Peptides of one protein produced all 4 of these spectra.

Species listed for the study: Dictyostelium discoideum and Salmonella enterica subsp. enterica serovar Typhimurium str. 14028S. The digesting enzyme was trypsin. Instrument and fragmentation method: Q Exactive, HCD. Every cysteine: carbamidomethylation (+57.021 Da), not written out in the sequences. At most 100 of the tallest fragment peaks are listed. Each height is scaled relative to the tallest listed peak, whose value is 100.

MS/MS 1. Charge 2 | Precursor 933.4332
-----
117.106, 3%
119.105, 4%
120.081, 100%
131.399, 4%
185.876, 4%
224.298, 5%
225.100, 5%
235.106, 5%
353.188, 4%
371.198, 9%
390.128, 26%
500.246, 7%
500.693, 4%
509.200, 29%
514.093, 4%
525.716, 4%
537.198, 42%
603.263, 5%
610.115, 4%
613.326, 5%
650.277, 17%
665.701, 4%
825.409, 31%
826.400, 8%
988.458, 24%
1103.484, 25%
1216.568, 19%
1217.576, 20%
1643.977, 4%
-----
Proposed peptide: [Gln->pyro-Glu]-QYDFILDYPDLEHSK
Posterior probability: 99%
Other possibilities: nothing close
Assignments: {"371.198": "y3+", "500.246": "y4+", "613.326": "y5+", "825.409": "y7+", "988.458": "y8+", "1103.484": "y9+", "1216.568": "y10+", "390.128": "b3+", "537.198": "b4+", "650.277": "b5+", "353.188": "y3-H2O+", "509.200": "a4+", "120.081": "imm. F", "1217.576": "y10+ isotope"}

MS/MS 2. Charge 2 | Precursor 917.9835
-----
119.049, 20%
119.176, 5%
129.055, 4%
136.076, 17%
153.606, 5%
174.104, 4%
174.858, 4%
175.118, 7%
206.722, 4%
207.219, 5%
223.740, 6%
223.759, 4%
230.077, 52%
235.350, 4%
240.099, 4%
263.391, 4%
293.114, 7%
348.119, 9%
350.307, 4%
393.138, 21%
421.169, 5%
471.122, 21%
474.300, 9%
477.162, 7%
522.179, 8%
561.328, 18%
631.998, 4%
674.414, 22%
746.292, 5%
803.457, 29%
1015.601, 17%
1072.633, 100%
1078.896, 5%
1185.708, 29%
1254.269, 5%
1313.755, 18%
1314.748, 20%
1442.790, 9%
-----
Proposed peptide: DNYEQLGVLELSSVLR
Posterior probability: 99%
Other possibilities: nothing close
Assignments: {"175.118": "y1+", "474.300": "y4+", "561.328": "y5+", "674.414": "y6+", "803.457": "y7+", "1015.601": "y9+", "1072.633": "y10+", "1185.708": "y11+", "1313.755": "y12+", "1442.790": "y13+", "230.077": "b2+", "393.138": "b3+", "522.179": "b4+", "746.292": "b6-NH3+", "421.169": "int YEQ", "136.076": "imm. Y", "1314.748": "y12+ isotope"}

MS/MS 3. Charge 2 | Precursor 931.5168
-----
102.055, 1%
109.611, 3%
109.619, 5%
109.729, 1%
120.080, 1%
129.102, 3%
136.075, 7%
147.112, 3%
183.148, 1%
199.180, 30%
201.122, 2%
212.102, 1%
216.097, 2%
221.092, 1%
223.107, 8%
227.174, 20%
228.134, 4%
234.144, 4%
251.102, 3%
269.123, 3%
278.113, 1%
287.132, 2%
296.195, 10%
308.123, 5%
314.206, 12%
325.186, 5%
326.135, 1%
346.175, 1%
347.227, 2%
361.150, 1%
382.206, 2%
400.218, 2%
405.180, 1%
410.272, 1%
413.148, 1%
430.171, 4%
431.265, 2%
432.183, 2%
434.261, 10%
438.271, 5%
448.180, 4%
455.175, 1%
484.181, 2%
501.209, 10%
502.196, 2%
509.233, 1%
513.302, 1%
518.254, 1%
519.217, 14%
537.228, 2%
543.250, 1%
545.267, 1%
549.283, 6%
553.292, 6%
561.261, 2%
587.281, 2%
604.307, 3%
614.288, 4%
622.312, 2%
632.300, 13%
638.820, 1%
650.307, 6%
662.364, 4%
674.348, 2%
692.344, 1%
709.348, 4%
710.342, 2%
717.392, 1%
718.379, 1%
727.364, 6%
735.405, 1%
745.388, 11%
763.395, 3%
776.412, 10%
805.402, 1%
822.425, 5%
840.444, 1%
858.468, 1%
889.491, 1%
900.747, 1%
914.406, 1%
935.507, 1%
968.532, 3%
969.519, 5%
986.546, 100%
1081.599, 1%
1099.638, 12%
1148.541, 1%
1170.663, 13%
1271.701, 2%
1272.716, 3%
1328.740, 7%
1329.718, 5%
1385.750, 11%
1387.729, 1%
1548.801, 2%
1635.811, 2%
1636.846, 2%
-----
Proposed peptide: LISYGGTAIPINLDSSIK
Posterior probability: 99%
Other possibilities: nothing close
Assignments: {"147.112": "y1+", "347.227": "y3+", "434.261": "y4+", "549.283": "y5+", "662.364": "y6+", "776.412": "y7+", "889.491": "y8+", "986.546": "y9+", "1099.638": "y10+", "1170.663": "y11+", "1271.701": "y12+", "1328.740": "y13+", "1385.750": "y14+", "1548.801": "y15+", "227.174": "b2+", "314.206": "b3+", "763.395": "b8+", "129.102": "y1-H2O+", "968.532": "y9-H2O+", "969.519": "y9-NH3+", "296.195": "b3-H2O+", "674.348": "b7-H2O+", "745.388": "b8-H2O+", "858.468": "b9-H2O+", "199.180": "a2+", "201.122": "int IS", "216.097": "int GGT", "221.092": "int YG", "223.107": "int SY-CO", "228.134": "int IN", "251.102": "int SY", "278.113": "int YGG", "287.132": "int GGTA", "308.123": "int SYG", "325.186": "int PIN", "438.271": "int IPIN", "553.292": "int PINLD", "136.075": "imm. Y"}

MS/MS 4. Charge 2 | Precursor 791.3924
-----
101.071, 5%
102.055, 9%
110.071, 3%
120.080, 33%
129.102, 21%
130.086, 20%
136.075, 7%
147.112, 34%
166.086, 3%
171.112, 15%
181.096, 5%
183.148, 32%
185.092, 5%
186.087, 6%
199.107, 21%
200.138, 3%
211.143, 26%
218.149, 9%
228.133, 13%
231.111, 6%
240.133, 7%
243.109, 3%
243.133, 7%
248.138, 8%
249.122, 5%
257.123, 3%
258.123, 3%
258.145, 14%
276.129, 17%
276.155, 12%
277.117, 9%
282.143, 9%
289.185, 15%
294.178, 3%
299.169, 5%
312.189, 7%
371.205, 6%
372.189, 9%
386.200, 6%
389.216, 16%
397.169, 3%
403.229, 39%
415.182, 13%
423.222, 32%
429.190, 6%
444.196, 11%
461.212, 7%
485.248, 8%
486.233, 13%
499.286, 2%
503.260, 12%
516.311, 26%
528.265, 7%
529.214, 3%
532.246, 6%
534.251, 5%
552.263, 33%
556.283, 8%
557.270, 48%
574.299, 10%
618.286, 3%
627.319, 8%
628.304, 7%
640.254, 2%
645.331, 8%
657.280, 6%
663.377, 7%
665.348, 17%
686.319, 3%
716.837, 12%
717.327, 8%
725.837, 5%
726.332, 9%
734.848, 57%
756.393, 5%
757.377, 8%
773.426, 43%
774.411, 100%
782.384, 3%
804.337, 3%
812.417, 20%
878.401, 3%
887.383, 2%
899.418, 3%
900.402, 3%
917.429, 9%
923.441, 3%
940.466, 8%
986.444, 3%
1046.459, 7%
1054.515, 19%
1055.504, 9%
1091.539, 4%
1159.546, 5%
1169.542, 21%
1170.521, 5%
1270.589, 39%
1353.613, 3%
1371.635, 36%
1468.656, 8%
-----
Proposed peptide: LPTTDNQFIEFEK
Posterior probability: 99%
Other possibilities: nothing close
Assignments: {"147.112": "y1+", "276.155": "y2+", "423.222": "y3+", "552.263": "y4+", "665.348": "y5+", "812.417": "y6+", "940.466": "y7+", "1054.515": "y8+", "1169.542": "y9+", "1270.589": "y10+", "1371.635": "y11+", "686.319": "y11++", "734.848": "y12++", "211.143": "b2+", "312.189": "b3+", "528.265": "b5+", "917.429": "b8+", "1159.546": "b10+", "129.102": "y1-H2O+", "130.086": "y1-NH3+", "258.145": "y2-H2O+", "534.251": "y4-H2O+", "923.441": "y7-NH3+", "1353.613": "y11-H2O+", "725.837": "y12-H2O++", "726.332": "y12-NH3++", "294.178": "b3-H2O+", "899.418": "b8-H2O+", "900.402": "b8-NH3+", "183.148": "a2+", "782.384": "precursor-H2O++", "171.112": "int PT-CO", "181.096": "int PT-H2O", "199.107": "int PT", "243.109": "int NQ", "243.133": "int IE", "249.122": "int EF-CO", "277.117": "int EF", "389.216": "int QFI", "415.182": "int PTTD", "503.260": "int NQFI", "657.280": "int PTTDNQ", "101.071": "imm. Q", "102.055": "imm. E", "120.080": "imm. F"}

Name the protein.
Sacsin/Nov domain-containing protein (DDB_G0268848, Q55EK6, Dictyostelium discoideum).